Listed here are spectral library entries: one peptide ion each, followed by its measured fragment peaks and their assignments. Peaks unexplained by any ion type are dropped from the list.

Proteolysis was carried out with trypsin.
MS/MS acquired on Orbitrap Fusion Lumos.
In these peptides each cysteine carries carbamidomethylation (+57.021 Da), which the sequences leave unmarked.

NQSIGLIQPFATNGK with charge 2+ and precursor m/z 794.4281
204.134 5 y2
226.082 26 b2-17
242.149 5 int(IQ)
243.108 50 b2
258.144 5 int(SIG)
284.195 5 int(IGL)
301.148 5 y3-17
312.129 52 b3-18
313.109 5 b3-17
316.164 8 int(PFA)
318.176 12 y3
330.140 17 b3
371.226 4 int(SIGL)
402.194 4 y4-17
419.224 18 y4
425.211 13 b4-18
483.219 5 b5-17
490.260 20 y5
531.255 4 int(PFATN)
596.303 5 b6-17
637.328 5 y6
716.369 9 y7-18
717.356 18 y7-17
734.381 100 y7
844.433 10 y8-18
845.415 33 y8-17
862.439 12 y8
975.523 22 y9
1088.606 7 y10
1128.611 4 y11-17
1145.627 45 y11
1258.715 10 y12
1345.747 14 y13
Chance of being right: 99%

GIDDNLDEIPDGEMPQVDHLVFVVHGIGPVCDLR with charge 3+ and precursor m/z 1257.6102
143.118 8 a2
175.118 8 y1
288.202 44 y2
345.103 9 int(DDN)
399.150 12 int(PDGE)
458.186 12 int(IDDN)
498.181 16 b5-17
515.207 8 b5
530.191 10 int(PDGEM)
611.267 10 b6-17
628.299 8 b6
690.360 6 int(PQVDHL)
726.291 7 b7-17
816.402 33 y7
872.360 10 b8
986.506 49 y9
1123.563 51 y10
1222.629 32 y11
1321.702 17 y12
1468.771 28 y13
1567.835 9 y14
1680.912 8 y15
1817.994 12 y16
2257.188 52 y20
2388.228 14 y21
2574.299 45 y23
2768.347 21 y25-18
2786.367 100 y25
Chance of being right: 99%